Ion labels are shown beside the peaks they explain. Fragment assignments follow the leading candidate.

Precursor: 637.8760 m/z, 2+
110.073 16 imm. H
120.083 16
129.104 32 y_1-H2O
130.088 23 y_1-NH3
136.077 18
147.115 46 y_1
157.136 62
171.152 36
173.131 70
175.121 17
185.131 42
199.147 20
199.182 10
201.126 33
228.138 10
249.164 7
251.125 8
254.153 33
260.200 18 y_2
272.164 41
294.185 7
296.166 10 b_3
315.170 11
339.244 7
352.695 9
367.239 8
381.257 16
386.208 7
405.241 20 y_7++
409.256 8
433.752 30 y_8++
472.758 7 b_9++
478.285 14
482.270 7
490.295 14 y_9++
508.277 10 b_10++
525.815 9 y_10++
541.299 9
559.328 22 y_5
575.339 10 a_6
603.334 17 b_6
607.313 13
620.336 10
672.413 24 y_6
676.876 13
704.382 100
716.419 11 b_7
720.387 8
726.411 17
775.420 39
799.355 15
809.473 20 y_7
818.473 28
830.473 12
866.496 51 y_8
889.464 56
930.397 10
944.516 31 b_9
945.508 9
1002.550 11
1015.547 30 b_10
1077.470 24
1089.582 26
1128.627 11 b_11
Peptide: (pyro)-QLAIGHINNALK [99%]
Formula: C57H95N17O16 | Theoretical neutral mass: 1273.7143 Da | Error: +18.2 ppm | Explained intensity: 34% | Bond coverage: 9 of 11 | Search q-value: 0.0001 | Order not fixed by the main ion series: Q1-L2

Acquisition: Sample conditions: material: bacterial cells; medium: meat simulation medium; time: exponential growth phase. Digested with trypsin. Recorded with HCD fragmentation (instrument: Q Exactive HF-X).